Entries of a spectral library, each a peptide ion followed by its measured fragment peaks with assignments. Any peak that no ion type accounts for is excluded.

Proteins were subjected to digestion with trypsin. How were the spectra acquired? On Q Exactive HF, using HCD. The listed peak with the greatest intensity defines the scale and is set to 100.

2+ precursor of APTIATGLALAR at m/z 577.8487
141.102	29	a2
158.093	25	y1-NH3
169.097	26	b2
175.119	100	y1
246.156	36	y2
252.133	18	b3-H2O
270.144	28	b3
600.384	30	y6
701.433	46	y7
772.468	86	y8
885.558	32	y9
986.604	35	y10
Confidence: 99%